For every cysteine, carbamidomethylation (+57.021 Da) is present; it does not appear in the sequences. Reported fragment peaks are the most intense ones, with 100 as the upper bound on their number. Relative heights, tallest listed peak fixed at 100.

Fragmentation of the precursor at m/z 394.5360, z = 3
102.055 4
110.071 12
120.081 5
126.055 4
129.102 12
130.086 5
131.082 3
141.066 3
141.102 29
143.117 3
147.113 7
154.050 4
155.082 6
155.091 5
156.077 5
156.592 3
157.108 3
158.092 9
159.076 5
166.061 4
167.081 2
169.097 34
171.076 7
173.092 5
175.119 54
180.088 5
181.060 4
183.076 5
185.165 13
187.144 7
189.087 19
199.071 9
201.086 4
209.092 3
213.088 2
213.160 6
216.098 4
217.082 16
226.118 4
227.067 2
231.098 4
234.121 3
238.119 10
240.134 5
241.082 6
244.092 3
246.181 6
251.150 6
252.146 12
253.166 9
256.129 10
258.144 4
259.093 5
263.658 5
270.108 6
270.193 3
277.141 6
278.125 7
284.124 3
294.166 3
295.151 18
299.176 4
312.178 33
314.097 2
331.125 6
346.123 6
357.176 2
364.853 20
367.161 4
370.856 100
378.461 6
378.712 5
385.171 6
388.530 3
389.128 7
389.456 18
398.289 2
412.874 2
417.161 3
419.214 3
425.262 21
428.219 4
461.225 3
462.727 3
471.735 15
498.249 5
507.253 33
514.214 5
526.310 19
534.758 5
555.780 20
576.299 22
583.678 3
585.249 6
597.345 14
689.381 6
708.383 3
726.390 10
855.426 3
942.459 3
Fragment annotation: 175.12 (y1 +R), 312.18 (y2 +H), 156.59 (y2^2+), 425.26 (y3 +I), 526.31 (y4 +T), 263.66 (y4^2+), 597.35 (y5 +A), 299.18 (y5^2+), 726.39 (y6 +E), 855.43 (y7 +E), 428.22 (y7^2+), 942.46 (y8 +S), 471.74 (y8^2+), 507.25 (y9^2+ +A), 555.78 (y10^2+ +P), 370.86 (y10^3+), 169.10 (b2 +AP), 240.13 (b3 +A), 585.25 (b6 +SEE), 157.11 (y1-H2O), 158.09 (y1-NH3), 294.17 (y2-H2O), 295.15 (y2-NH3), 708.38 (y6-H2O), 419.21 (y7-H2O^2+), 462.73 (y8-H2O^2+), 498.25 (y9-H2O^2+), 141.10 (a2), 388.53 (prec-H2O^3+), 131.08 (internal AS-CO), 141.07 (internal AS-H2O), 155.08 (internal AT-H2O), 159.08 (internal AS), 173.09 (internal AT), 183.08 (internal EA-H2O), 189.09 (internal SE-CO), 199.07 (internal SE-H2O), 201.09 (internal EA), 217.08 (internal SE), 231.10 (internal EE-CO), 238.12 (internal PAS-H2O), 241.08 (internal EE-H2O), 251.15 (internal IH), 256.13 (internal PAS), 259.09 (internal EE), 346.12 (internal SEE), 385.17 (internal PASE), 417.16 (internal ASEE), 514.21 (internal PASEE), 102.06 (imm(E)), 110.07 (imm(H))
Likeliest peptide: APASEEATIHR (secure, 99%)
Chemical formula: C49H80N16O18
Share of listed intensity explained: 68%
Source protein: Small ribosomal subunit protein uS10 (MGAL_10B003180, A0A8B6BRL7)
Residues: 25-35
Protein's organism: Mytilus galloprovincialis
Residues whose order the peaks leave open: none

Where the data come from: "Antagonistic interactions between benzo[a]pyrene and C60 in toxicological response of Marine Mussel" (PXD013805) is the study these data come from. This one is from Mytilus galloprovincialis. Digestive gland homogenised in RIPA buffer; 100 µg protein digested by FASP with trypsin, STAGE-tip cleanup; nano RSLC separation, positive ESI on Orbitrap Velos Pro, data-dependent top-10 CID, label-free. Conditions of this sample: material: digestive gland. Peptides were produced with trypsin as the protease. Acquired on LTQ Orbitrap Velos.